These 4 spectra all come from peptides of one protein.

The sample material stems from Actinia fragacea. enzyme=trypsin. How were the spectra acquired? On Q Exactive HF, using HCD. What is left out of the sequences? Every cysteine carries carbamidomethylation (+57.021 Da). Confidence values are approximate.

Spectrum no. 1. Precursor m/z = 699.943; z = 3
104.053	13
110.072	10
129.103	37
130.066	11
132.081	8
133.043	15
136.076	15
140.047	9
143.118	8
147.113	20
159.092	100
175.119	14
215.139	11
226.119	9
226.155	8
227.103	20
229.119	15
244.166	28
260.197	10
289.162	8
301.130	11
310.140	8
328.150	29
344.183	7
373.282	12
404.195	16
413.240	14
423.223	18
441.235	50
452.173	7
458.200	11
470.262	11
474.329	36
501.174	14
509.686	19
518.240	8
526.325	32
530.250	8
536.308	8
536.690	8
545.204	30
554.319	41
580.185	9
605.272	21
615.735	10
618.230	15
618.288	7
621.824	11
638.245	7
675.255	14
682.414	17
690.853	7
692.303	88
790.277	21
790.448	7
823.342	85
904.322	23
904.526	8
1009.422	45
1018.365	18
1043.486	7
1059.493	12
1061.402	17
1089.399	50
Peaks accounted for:
* 147.113 = y1 +K
* 244.166 = y2 +P
* 404.195 = y3 +C
* 518.240 = y4 +N
* 605.272 = y5 +S
* 692.303 = y6 +S
* 823.342 = y7 +M
* 1009.422 = y8 +W
* 458.200 = b4
* 618.230 = b5 +C
* 675.255 = b6 +G
* 790.277 = b7 +N(+0.98)
* 904.322 = b8 +N
* 1018.365 = b9 +N
* 509.686 = b9++
* 1089.399 = b10 +A
* 545.204 = b10++
* 638.245 = b11++ +W
* 129.103 = y1-H2O
* 226.155 = y2-H2O
* 501.174 = b9-NH3++
* 536.690 = b10-NH3++
* 1061.402 = a10
* 104.053 = M immonium
* 133.043 = C(cam) immonium
* 159.092 = W immonium
Top hit: DRGECGN(+0.98)NNAWMSSNCPK
Match confidence: probable

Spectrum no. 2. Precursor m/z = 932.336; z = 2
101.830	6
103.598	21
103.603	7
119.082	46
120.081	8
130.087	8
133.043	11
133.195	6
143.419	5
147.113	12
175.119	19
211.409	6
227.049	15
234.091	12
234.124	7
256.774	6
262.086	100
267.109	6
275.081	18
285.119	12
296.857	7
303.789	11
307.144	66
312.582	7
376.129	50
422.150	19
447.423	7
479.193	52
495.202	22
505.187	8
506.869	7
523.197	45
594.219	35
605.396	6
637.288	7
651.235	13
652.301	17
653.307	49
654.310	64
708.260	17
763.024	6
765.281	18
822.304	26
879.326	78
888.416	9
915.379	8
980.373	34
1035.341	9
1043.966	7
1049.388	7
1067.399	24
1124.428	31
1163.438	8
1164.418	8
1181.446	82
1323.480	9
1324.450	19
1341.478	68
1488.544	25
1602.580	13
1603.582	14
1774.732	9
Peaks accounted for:
* 147.113 = y1 +K
* 307.144 = y2 +C
* 479.193 = y4 +GD
* 594.219 = y5 +N(+0.98)
* 651.235 = y6 +G
* 708.260 = y7 +G
* 765.281 = y8 +G
* 822.304 = y9 +G
* 879.326 = y10 +G
* 980.373 = y11 +T
* 1067.399 = y12 +S
* 1124.428 = y13 +G
* 1181.446 = y14 +G
* 1341.478 = y15 +C
* 1488.544 = y16 +F
* 1602.580 = y17 +N
* 262.086 = b2 +TC
* 376.129 = b3 +N
* 523.197 = b4 +F
* 130.087 = y1-NH3
* 1049.388 = y12-H2O
* 1163.438 = y14-H2O
* 1164.418 = y14-NH3
* 1323.480 = y15-H2O
* 1324.450 = y15-NH3
* 505.187 = b4-H2O
* 234.091 = a2
* 495.202 = a4
* 275.081 = internal-CN
* 422.150 = internal-CNF
* 120.081 = F immonium
* 133.043 = C(cam) immonium
* 1603.582 = y17 M+1
Top hit: TCNFCGGSTGGGGGN(+0.98)GDCK
Match confidence: confident

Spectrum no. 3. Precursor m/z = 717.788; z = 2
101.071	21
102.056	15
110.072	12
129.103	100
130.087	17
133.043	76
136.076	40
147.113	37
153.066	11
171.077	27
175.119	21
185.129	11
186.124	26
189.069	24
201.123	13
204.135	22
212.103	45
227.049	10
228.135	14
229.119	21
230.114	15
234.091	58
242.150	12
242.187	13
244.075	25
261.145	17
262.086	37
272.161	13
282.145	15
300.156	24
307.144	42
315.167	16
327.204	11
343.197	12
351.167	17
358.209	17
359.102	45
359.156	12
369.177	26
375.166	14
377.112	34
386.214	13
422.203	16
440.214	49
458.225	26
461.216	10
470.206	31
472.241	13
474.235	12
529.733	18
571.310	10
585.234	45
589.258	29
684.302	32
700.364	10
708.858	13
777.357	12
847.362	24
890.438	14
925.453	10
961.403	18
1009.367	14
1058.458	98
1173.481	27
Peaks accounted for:
* 147.113 = y1 +K
* 307.144 = y2 +C
* 470.206 = y3 +Y
* 585.234 = y4 +D
* 684.302 = y5 +V
* 847.362 = y6 +Y
* 961.403 = y7 +N
* 1058.458 = y8 +P
* 529.733 = y8++
* 1173.481 = y9 +D
* 262.086 = b2 +CT
* 377.112 = b3 +D
* 129.103 = y1-H2O
* 130.087 = y1-NH3
* 244.075 = b2-H2O
* 359.102 = b3-H2O
* 133.043 = a1
* 234.091 = a2
* 212.103 = internal-PN
* 375.166 = internal-PNY
* 474.235 = internal-PNYV
* 589.258 = internal-PNYVD
* 136.076 = Y immonium
Top hit: CTDPNYVDYCK
Match confidence: confident

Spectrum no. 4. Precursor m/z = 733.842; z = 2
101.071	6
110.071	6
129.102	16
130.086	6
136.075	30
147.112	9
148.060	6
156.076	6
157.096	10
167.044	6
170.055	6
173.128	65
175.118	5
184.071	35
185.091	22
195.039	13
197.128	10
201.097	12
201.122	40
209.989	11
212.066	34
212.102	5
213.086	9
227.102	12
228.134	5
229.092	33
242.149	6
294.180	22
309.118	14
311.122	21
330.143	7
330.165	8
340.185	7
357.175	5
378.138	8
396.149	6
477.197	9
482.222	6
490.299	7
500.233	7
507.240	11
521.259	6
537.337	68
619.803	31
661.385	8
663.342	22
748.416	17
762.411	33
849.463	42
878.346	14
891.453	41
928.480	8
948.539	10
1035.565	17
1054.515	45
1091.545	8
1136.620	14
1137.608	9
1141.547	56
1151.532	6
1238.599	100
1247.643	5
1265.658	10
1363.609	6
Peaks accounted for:
* 148.060 = y1 +E
* 311.122 = y2 +Y
* 507.240 = y4 +PV
* 663.342 = y5 +R
* 762.411 = y6 +V
* 891.453 = y7 +E
* 1054.515 = y8 +Y
* 1141.547 = y9 +S
* 1238.599 = y10 +P
* 619.803 = y10++
* 229.092 = b2 +NN
* 212.066 = b2-NH3
* 309.118 = b3-NH3
* 396.149 = b4-NH3
* 201.097 = a2
* 157.096 = internal-PS-CO
* 185.091 = internal-PS
* 197.128 = internal-PV
* 212.102 = internal-NP
* 477.197 = internal-PSYE
* 136.075 = Y immonium
Top hit: NNPSYEVRPVYE
Match confidence: probable

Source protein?
Metalloendopeptidase (LOC116290089, A0A6P8HBG8, Actinia tenebrosa).

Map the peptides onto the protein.
NNPSYEVRPVYE (258-269), DRGECGNNNAWMSSNCPK (322-339), TCNFCGGSTGGGGGNGDCK (548-566), CTDPNYVDYCK (582-592).

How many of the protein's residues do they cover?
Coverage = 60/602 residues = 10%.